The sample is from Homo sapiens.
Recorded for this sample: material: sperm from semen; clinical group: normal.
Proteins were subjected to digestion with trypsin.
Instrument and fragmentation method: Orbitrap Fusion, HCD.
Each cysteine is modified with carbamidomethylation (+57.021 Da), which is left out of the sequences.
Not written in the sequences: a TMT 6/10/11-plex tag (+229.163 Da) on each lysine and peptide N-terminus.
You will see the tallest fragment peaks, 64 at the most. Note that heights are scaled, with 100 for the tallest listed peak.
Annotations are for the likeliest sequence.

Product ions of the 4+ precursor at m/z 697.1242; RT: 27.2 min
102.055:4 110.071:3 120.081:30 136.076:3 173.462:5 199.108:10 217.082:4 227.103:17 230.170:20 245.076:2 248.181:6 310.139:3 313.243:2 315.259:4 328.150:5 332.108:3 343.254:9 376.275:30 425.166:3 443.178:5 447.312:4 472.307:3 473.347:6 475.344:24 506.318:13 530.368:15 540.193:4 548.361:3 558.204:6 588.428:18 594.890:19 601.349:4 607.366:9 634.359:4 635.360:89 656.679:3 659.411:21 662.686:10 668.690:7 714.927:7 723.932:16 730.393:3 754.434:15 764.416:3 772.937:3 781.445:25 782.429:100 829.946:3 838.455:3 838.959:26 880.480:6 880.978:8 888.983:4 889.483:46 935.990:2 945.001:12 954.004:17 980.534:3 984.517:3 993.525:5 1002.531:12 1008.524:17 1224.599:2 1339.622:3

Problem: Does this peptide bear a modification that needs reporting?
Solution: No, there is none to report.

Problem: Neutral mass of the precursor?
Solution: Computed: 2784.468 Da. Method: (m/z − 1.00728) × 4.

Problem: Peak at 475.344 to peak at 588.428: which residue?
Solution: The observed gap, 113.084, agrees with the residue mass of leucine or isoleucine (L/I), 113.084.

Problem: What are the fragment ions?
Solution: {"y1+": 376.275, "y2+": 475.344, "y3+": 588.428, "y4++": 473.347, "y5++": 530.368, "y6++": 594.890, "y7++": 659.411, "y8++": 723.932, "y9++": 781.445, "y10++": 838.959, "y11++": 889.483, "y12++": 954.004, "y13++": 1002.531, "y13+++": 668.690, "b1+": 343.254, "b2+": 506.318, "b3+": 635.360, "b4+": 782.429, "b6+": 1008.524, "b8+": 1224.599, "b9+": 1339.622, "y8-H2O++": 714.927, "y9-NH3++": 772.937, "y11-H2O++": 880.480, "y11-NH3++": 880.978, "y12-H2O++": 945.001, "y13-H2O++": 993.525, "b4-H2O+": 764.416, "a1+": 315.259, "a3+": 607.366, "a4+": 754.434, "a6+": 980.534, "PE-CO internal": 199.108, "TD internal": 217.082, "PE internal": 227.103, "DE internal": 245.076, "PET-H2O internal": 310.139, "PET internal": 328.150, "TDD internal": 332.108, "PETD internal": 443.178, "NK internal": 472.307, "PETDD internal": 558.204, "ENK internal": 601.349, "EENK internal": 730.393, "imm. E": 102.055, "imm. F": 120.081, "imm. Y": 136.076, "intact tag": 230.170}

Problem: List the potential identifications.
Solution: IYEFPETDDEEENKLVK (prob. 99%)

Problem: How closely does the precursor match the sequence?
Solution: The m/z calculates to 697.1242, so the error is 0.0 ppm.